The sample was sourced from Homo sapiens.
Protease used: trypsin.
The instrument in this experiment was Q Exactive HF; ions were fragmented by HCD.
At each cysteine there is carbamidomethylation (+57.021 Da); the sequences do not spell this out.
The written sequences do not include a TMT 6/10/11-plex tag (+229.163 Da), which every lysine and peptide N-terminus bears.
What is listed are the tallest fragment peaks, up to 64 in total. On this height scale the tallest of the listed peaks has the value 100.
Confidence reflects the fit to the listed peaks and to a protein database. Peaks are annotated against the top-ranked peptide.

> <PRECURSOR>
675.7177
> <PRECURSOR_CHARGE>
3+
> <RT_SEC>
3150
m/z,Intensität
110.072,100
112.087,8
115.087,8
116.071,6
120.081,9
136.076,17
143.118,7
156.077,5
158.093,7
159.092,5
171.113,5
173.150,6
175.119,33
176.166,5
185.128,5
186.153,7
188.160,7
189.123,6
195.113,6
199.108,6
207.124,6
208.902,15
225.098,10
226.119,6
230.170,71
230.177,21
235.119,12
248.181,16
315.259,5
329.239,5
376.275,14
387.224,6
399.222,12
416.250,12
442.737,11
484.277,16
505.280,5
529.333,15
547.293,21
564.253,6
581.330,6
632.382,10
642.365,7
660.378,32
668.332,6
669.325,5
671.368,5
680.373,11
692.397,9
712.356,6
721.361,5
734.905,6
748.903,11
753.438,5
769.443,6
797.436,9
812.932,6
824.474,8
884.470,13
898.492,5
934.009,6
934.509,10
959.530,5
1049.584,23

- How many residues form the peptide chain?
  The peptide is 14 residues long.

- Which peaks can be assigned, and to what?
  * 175.119 = y1 +R
* 753.438 = y6
* 824.474 = y7 +A
* 1049.584 = y9 +PQ
* 416.250 = b1 +W
* 529.333 = b2 +L
* 692.397 = b3 +Y
* 680.373 = b9++
* 748.903 = b10++ +H
* 812.932 = b11++ +Q
* 158.093 = y1-NH3
* 959.530 = b5-NH3
* 671.368 = b9-H2O++
* 110.072 = imm H
* 112.087 = imm R-NH3
* 136.076 = imm Y
* 159.092 = imm W
* 230.170 = tag ion

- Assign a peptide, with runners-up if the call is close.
  WLYQRPQASHQLLR (firm, 99%)

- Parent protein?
  Uroporphyrinogen decarboxylase (UROD, P06132), residues 180 to 193.

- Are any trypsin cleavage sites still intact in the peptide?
  No site was missed.